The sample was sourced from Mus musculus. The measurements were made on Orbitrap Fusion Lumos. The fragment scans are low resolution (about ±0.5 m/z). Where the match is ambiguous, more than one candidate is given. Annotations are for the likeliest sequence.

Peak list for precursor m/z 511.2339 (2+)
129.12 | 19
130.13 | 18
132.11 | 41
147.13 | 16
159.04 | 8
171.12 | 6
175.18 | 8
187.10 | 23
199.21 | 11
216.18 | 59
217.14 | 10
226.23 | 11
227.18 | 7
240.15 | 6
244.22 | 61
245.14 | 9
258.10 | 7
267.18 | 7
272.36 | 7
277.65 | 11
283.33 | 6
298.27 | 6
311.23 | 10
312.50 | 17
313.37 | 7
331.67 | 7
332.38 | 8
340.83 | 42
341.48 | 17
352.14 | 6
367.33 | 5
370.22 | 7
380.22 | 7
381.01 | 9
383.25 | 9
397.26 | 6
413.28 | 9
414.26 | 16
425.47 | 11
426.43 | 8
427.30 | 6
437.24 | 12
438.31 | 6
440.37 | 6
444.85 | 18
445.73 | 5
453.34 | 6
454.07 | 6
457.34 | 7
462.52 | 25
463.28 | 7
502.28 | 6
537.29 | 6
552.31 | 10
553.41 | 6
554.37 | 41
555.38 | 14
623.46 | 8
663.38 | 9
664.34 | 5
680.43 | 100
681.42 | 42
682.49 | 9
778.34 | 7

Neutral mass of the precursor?
Neutral mass = 2 × (m/z − 1.00728) = 1020.453 Da.

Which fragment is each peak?
147.13 [y1 +K], 457.34 [y4 +GRP], 554.37 [y5 +P], 277.65 [y5++], 129.12 [y1-H2O], 383.25 [y3-NH3], 623.46 [y6-H3PO4], 370.22 [b4-H3PO4], 216.18 [a2], 226.23 [b2-H2O or y2-H2O], 244.22 [y2 or b2], 340.83 [b7-H3PO4++ or y7-H3PO4++], 680.43 [y7-H3PO4 or b7-H3PO4], 462.52 [parent-H3PO4++], 502.28 [parent-H2O++], 159.04 [imm(W)], 555.38 [y5 isotope]

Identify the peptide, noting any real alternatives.
GWGS[Phospho]PGRPK (high)